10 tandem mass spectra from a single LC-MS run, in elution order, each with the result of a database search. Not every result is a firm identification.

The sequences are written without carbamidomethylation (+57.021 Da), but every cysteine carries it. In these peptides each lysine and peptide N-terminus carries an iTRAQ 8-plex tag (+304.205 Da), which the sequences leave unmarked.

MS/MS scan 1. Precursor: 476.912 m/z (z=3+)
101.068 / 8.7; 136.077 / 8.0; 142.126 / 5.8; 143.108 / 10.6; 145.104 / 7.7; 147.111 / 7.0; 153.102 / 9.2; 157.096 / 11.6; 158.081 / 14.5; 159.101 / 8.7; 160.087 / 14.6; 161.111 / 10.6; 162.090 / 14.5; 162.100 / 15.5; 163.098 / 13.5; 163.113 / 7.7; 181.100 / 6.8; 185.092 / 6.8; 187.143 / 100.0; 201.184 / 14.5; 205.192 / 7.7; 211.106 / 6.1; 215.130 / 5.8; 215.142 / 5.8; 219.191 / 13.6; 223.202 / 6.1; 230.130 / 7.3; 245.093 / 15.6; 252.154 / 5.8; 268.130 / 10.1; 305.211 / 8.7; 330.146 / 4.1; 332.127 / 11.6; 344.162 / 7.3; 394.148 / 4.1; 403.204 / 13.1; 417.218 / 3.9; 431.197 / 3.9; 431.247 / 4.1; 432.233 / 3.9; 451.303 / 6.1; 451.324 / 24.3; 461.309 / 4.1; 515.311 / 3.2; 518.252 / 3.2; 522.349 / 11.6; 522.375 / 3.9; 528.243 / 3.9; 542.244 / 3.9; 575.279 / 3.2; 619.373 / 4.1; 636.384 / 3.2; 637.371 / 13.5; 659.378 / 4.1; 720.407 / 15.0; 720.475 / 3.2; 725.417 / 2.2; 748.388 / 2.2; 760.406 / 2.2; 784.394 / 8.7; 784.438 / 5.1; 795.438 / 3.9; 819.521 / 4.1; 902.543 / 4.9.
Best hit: no peptide assigned

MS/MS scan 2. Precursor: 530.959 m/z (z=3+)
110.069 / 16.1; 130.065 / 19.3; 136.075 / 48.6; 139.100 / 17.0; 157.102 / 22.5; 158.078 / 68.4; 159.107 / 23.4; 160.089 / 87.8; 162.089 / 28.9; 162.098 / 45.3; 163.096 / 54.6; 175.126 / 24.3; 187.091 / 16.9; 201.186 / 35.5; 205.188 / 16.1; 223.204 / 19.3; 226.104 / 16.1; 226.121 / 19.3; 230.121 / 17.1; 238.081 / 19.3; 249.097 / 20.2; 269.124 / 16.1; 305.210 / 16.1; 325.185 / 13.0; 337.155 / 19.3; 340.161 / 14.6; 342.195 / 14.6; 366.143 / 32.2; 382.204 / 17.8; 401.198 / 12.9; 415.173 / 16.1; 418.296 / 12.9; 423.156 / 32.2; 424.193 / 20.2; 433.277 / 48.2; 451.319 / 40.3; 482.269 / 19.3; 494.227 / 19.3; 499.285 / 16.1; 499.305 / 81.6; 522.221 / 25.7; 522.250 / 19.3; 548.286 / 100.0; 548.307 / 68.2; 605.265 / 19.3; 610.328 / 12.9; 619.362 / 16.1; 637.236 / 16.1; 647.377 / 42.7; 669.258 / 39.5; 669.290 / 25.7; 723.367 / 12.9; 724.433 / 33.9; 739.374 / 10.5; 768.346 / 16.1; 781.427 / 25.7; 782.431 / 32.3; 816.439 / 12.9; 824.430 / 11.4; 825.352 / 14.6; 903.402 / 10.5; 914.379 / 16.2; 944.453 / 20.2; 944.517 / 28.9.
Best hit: unassigned

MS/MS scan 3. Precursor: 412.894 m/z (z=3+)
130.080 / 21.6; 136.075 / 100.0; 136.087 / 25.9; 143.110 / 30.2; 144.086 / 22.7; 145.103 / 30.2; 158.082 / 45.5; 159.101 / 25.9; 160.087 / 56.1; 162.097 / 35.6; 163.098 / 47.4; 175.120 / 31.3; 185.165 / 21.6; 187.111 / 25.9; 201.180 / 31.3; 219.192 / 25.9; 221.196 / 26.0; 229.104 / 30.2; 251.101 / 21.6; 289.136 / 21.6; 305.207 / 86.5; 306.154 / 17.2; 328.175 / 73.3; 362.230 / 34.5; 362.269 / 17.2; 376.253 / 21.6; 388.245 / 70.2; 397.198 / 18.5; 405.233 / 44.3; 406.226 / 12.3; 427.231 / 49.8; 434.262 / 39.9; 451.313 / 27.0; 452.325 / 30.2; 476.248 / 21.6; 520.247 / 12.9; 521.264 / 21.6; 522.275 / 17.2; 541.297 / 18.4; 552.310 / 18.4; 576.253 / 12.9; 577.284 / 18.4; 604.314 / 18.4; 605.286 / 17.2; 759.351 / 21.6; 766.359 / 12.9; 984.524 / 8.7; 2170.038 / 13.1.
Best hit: not identified

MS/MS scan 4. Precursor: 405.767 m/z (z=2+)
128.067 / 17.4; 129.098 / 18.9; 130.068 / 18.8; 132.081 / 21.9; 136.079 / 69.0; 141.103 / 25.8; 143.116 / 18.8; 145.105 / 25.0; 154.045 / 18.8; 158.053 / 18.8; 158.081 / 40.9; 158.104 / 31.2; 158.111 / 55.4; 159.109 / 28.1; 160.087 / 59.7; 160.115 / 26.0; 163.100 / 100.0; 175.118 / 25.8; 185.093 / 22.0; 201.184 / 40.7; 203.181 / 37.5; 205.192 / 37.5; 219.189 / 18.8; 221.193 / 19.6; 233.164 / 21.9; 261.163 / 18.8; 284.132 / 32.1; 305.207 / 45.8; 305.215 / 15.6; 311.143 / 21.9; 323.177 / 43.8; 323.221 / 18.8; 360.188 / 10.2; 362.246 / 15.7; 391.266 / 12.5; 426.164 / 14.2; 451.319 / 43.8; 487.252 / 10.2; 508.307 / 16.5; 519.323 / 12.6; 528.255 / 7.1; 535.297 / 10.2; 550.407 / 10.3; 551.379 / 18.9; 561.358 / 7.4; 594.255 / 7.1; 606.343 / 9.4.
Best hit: no reliable match

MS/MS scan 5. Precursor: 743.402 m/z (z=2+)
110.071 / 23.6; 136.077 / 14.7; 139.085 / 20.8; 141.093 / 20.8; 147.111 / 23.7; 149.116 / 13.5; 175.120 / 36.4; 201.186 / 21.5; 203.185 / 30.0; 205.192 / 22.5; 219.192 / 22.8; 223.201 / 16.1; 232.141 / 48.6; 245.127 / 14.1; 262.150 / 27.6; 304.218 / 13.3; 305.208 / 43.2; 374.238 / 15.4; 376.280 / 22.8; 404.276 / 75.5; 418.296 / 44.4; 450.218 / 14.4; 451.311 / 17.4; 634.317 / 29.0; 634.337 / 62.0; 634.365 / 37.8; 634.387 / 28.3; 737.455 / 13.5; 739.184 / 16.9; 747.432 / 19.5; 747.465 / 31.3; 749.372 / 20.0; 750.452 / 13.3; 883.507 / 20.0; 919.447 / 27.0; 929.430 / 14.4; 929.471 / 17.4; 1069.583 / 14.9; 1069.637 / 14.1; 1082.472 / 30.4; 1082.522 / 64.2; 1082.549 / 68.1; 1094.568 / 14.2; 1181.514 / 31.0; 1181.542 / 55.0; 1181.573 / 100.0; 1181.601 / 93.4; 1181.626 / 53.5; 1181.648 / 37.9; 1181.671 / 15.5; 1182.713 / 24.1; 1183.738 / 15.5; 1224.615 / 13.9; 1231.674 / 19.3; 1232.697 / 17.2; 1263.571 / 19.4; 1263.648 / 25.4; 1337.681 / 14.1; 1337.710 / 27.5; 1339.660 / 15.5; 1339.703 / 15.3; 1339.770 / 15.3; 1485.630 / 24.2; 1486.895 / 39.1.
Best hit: SLFESLQDSR (prob. 25%); else VTAYTVDVTGR (prob. 5%); else other (prob. 70%)
Annotated peaks (top candidate): 175.12 (y1); 245.13 (y2-NH3); 262.15 (y2); 634.39 (b3-H2O); 1094.57 (y9)

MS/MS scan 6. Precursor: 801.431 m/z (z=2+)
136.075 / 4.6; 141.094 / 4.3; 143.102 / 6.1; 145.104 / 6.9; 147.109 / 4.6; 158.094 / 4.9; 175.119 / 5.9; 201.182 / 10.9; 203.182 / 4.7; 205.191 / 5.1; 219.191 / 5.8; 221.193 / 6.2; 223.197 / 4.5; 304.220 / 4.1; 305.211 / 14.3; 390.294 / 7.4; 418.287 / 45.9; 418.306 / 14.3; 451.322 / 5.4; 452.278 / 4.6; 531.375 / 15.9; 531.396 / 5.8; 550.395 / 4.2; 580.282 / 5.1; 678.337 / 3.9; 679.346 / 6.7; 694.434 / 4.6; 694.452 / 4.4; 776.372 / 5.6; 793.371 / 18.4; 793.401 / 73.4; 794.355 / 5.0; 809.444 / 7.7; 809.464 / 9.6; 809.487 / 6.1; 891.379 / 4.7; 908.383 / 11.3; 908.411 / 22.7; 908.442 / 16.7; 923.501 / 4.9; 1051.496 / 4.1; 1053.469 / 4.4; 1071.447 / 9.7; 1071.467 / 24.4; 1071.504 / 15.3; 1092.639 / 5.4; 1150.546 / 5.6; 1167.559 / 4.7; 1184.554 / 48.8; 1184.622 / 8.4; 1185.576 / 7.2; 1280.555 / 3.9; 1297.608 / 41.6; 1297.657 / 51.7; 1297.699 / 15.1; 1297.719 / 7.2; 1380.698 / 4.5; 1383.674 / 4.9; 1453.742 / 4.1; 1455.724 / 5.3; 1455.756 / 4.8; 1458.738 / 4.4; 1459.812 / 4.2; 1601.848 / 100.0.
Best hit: no reliable match

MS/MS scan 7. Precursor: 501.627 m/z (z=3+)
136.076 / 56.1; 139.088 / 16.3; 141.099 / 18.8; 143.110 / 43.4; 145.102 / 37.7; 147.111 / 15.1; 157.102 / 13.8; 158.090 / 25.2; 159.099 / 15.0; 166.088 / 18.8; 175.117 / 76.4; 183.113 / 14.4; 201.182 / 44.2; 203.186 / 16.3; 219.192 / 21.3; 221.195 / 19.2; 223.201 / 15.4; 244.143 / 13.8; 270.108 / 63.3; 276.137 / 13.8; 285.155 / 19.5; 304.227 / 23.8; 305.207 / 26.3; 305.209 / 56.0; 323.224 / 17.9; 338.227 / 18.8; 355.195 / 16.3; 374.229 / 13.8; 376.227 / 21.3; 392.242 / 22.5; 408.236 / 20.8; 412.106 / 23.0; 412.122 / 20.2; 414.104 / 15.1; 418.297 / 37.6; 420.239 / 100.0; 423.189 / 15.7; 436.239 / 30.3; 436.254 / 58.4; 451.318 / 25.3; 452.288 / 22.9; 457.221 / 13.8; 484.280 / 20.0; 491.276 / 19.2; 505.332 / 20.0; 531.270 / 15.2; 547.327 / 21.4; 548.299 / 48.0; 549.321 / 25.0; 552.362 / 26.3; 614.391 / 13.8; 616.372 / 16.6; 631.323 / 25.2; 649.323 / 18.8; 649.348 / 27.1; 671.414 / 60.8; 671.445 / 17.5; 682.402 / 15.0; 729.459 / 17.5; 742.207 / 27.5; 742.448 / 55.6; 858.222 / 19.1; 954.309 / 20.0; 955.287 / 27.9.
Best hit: unidentified

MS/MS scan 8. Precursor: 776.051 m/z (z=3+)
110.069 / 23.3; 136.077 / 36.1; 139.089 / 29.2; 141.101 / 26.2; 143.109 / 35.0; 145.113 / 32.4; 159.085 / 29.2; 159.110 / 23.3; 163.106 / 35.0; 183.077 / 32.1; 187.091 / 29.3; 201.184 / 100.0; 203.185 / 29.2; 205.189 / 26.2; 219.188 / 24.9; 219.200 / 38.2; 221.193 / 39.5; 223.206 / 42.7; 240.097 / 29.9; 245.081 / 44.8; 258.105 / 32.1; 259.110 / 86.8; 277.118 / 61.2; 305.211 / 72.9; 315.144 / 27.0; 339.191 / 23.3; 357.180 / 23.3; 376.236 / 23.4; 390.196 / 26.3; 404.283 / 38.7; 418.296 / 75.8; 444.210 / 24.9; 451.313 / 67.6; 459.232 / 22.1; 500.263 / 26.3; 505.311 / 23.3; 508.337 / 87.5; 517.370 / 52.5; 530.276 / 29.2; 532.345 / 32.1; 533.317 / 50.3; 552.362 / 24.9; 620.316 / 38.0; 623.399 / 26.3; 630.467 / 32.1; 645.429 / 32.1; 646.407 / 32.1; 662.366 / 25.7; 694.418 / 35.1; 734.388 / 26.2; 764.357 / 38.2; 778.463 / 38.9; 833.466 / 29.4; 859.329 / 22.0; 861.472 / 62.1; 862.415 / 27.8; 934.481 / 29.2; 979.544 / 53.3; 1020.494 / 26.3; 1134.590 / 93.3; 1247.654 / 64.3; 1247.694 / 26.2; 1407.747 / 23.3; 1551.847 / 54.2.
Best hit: not identified

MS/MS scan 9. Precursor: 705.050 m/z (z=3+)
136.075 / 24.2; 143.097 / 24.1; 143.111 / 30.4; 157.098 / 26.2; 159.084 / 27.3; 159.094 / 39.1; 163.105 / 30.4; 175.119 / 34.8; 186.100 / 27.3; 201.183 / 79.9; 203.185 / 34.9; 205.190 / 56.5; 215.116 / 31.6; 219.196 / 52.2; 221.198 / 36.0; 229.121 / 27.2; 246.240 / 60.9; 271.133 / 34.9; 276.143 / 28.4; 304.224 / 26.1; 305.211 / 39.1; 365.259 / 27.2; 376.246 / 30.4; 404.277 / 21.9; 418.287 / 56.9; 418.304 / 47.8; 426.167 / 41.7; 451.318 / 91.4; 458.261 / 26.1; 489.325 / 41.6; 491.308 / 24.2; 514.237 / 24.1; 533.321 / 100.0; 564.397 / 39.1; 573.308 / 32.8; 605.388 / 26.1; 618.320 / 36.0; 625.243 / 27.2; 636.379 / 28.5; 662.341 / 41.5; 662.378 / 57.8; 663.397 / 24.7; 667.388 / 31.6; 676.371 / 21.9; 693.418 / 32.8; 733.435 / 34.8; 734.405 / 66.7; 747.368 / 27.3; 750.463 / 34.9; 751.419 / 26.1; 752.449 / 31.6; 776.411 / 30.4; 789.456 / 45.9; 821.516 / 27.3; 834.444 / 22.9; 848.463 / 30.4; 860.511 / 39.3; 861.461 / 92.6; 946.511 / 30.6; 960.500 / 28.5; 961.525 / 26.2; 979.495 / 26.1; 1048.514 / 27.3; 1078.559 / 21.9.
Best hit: no peptide assigned

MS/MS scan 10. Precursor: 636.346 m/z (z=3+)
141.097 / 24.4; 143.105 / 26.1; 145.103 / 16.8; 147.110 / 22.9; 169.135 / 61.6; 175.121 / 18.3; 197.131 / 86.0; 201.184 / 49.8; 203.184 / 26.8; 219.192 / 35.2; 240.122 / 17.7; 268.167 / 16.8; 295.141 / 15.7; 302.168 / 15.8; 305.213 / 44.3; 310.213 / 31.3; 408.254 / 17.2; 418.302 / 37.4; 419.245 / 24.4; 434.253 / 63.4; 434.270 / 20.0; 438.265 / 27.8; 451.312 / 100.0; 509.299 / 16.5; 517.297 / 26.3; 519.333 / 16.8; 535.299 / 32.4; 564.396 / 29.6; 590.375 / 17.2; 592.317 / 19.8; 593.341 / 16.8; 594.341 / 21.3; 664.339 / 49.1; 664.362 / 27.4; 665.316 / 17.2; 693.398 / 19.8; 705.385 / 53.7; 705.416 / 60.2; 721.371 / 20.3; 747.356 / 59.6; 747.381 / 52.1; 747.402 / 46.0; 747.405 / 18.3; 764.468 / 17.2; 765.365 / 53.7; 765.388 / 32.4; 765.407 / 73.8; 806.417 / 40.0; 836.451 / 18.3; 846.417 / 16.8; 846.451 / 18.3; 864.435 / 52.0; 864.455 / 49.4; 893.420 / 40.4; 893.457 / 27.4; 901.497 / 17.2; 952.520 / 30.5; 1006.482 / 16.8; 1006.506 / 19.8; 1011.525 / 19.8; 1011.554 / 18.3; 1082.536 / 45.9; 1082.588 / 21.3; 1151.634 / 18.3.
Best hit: LTADPVLSGLAQMMR (prob. 70%); else other (prob. 30%)
Annotated peaks: 175.12 (y1); 418.30 (b1); 590.38 (b3); 705.42 (b4); 806.42 (y7); 893.42 (y8); 1006.51 (y9)

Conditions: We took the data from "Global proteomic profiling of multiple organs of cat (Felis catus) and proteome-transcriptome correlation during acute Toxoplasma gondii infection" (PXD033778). This sample is of Felis catus origin. Sample details: time: 7 days post-infection. The digestion used trypsin. Spectra were acquired on TripleTOF 5600.